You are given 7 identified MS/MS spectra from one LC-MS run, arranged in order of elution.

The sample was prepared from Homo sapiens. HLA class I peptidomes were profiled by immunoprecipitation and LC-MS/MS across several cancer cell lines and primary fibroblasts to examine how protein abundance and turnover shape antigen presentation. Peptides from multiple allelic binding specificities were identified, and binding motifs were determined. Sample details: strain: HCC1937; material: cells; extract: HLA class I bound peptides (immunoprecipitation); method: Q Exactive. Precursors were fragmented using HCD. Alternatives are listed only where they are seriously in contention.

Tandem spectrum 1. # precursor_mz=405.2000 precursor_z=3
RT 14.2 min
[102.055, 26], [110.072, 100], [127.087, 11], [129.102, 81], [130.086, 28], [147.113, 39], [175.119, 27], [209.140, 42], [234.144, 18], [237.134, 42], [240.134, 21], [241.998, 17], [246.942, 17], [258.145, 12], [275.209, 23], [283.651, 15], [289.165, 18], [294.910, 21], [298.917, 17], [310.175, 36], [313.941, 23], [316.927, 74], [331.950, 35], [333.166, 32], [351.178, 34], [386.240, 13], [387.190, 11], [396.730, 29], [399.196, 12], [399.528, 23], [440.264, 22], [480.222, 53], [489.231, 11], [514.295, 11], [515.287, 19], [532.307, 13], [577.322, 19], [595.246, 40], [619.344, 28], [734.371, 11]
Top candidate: HVNEDSQEKK
Confidence: 0.99
Share of listed intensity explained: 65%
Protein: DNA-directed RNA polymerase II subunit RPB1 (POLR2A, P24928)
What each peak is:
102.055  Imm-E
110.072  Imm-H
129.102  y1-H2O+
130.086  y1-NH3+
147.113  y1+
209.140  a2+
237.134  b2+
258.145  y4-NH3++
275.209  y2+
310.175  y5++
333.166  b3-H2O+
351.178  b3+
386.240  y3-H2O+
399.196  precursor-H2O+++
399.528  precursor-NH3+++
480.222  b4+
489.231  y8++
514.295  y4-H2O+
515.287  y4-NH3+
532.307  y4+
595.246  b5+
619.344  y5+
734.371  y6+

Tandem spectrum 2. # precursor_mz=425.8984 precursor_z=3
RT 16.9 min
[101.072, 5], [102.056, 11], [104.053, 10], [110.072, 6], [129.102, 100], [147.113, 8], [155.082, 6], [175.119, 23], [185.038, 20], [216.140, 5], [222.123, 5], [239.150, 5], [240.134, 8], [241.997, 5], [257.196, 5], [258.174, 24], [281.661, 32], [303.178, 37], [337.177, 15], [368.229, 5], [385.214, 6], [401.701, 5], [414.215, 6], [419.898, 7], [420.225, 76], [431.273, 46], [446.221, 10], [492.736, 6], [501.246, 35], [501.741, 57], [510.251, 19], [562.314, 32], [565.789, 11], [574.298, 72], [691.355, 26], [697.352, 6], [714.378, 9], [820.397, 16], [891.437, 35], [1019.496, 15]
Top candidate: KKQAEEMKQR
Confidence: 0.99
Share of listed intensity explained: 87%
Protein: EF-hand domain-containing protein D2 (EFHD2, Q96C19)
What each peak is:
101.072  Imm-Q
102.056  Imm-E
104.053  Imm-M
129.102  b2++
175.119  y1+
216.140  y3++
257.196  b2+
281.661  y4++
303.178  y2+
337.177  y5-H2O++
368.229  b3-NH3+
401.701  y6-H2O++
419.898  precursor-H2O+++
420.225  precursor-NH3+++
431.273  y3+
446.221  y7++
501.246  y8-H2O++
501.741  y8-NH3++
510.251  y8++
562.314  y4+
565.789  y9-NH3++
574.298  y9++
691.355  y5+
697.352  b6-NH3+
714.378  b6+
820.397  y6+
891.437  y7+
1019.496  y8+

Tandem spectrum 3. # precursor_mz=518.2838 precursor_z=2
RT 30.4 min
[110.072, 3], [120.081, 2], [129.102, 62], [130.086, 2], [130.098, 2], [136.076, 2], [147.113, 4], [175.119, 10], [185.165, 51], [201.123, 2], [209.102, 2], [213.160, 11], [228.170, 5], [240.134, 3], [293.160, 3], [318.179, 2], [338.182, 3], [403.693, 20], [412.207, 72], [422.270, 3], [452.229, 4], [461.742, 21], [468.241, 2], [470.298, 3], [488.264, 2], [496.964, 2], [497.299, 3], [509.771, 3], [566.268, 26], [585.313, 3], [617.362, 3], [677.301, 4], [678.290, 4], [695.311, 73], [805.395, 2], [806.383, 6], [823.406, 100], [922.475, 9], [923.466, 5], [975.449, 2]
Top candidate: LVKENNYR
Confidence: 0.99
Share of listed intensity explained: 79%
Protein: THO complex subunit 3 (THOC3, Q96J01)
What each peak is:
136.076  Imm-Y
175.119  y1+
185.165  a2+
213.160  b2+
228.170  int VK
338.182  y2+
403.693  y6-NH3++
412.207  y6++
452.229  y3+
461.742  y7++
470.298  b4+
509.771  precursor-NH3++
566.268  y4+
677.301  y5-H2O+
678.290  y5-NH3+
695.311  y5+
805.395  y6-H2O+
806.383  y6-NH3+
823.406  y6+
922.475  y7+

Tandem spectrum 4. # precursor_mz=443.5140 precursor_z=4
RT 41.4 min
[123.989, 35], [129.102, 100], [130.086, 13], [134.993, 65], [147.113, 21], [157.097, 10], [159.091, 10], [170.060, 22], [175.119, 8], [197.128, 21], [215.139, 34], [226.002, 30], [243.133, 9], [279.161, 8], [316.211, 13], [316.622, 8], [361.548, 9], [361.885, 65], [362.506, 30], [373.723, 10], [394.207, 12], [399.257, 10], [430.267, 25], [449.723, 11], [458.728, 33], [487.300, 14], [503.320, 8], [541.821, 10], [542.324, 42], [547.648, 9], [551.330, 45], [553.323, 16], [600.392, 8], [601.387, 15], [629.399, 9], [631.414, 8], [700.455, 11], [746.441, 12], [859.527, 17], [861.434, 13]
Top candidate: IKEEAVKEKSPSLGKK
Confidence: 0.90
Share of listed intensity explained: 24%
Protein: Ribosomal L1 domain-containing protein 1 (RSL1D1, O76021)
What each peak is:
129.102  y1-H2O+
130.086  y1-NH3+
147.113  y1+
551.330  y10++
553.323  y15+++
629.399  y6+

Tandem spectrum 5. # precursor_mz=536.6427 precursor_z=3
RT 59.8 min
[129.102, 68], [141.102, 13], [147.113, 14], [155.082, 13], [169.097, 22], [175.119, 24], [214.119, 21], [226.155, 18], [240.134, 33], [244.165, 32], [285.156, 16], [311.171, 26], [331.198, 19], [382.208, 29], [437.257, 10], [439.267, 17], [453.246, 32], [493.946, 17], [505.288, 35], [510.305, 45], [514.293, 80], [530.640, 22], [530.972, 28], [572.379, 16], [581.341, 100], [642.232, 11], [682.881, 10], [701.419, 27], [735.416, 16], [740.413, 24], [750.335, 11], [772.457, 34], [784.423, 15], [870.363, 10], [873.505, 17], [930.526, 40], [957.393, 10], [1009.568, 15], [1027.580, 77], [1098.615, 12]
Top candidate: KPAAAAAPGTAEKLSPK
Confidence: 0.99
Share of listed intensity explained: 93%
Protein: Serpin H1 (SERPINH1, P50454)
What each peak is:
129.102  y1-H2O+
141.102  int PA-CO
147.113  y1+
155.082  int PG
169.097  int PA
214.119  int AAA
226.155  b2+
240.134  int PAA
244.165  y2+
285.156  int AAAA
311.171  int PAAA
331.198  y3+
382.208  int PAAAA
437.257  y8++
439.267  b5+
453.246  int PAAAAA
493.946  y16+++
505.288  y10-H2O++
510.305  b6+
514.293  y10++
530.640  precursor-H2O+++
530.972  precursor-NH3+++
572.379  y5+
581.341  b7+
682.881  b15++
701.419  y6+
735.416  b9+
740.413  y16++
772.457  y7+
873.505  y8+
930.526  y9+
1009.568  y10-H2O+
1027.580  y10+
1098.615  y11+

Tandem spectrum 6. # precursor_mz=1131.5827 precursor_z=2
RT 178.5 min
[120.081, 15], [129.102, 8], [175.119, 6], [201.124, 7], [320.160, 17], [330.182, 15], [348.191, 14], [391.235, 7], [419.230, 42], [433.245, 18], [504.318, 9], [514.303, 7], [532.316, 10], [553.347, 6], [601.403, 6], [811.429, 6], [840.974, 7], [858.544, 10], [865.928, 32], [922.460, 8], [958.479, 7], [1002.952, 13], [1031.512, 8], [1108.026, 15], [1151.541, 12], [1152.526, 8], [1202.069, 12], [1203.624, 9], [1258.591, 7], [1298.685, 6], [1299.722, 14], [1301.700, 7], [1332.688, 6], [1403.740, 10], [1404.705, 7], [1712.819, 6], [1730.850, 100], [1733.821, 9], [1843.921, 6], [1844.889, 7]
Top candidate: VTFALPDDAETEDTGVLNVKK
Confidence: 0.90
Share of listed intensity explained: 70%
Protein: U3 small nucleolar ribonucleoprotein protein MPP10 (MPHOSPH10, O00566)
What each peak is:
120.081  Imm-F
129.102  y1-H2O+
201.124  b2+
320.160  int TFA
330.182  b3-H2O+
348.191  b3+
391.235  a4+
419.230  b4+
433.245  int TFAL
504.318  a5+
514.303  b5-H2O+
532.316  b5+
601.403  y5+
858.544  y8+
865.928  y16++
922.460  y17++
1031.512  y19++
1332.688  y12+
1403.740  y13+
1712.819  y16-H2O+
1730.850  y16+
1843.921  y17+

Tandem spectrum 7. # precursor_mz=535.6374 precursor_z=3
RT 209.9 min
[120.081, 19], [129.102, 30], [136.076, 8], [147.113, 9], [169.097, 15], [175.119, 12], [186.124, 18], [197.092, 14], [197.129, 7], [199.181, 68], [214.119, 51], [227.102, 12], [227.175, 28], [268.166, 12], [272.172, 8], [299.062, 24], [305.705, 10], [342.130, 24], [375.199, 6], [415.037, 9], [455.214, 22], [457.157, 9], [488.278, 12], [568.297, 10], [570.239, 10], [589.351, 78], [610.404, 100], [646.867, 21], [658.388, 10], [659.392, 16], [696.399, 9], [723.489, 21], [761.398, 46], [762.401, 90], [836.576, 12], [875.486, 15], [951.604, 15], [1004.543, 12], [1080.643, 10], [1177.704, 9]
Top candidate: VNVDPEDLIPKLPR
Confidence: 0.99
Share of listed intensity explained: 62%
Protein: Ribosome biogenesis protein BOP1 (BOP1, Q14137)
What each peak is:
175.119  y1+
186.124  a2+
197.092  b2-NH3+
199.181  int LI-CO
214.119  b2+
227.102  int PE
227.175  int LI
272.172  y2+
305.705  y5++
342.130  int DPE
455.214  int PEDL
457.157  int DPED
568.297  int PEDLI
589.351  y10++
610.404  y5+
646.867  y11++
696.399  y12++
723.489  y6+
836.576  y7+
951.604  y8+
1080.643  y9+
1177.704  y10+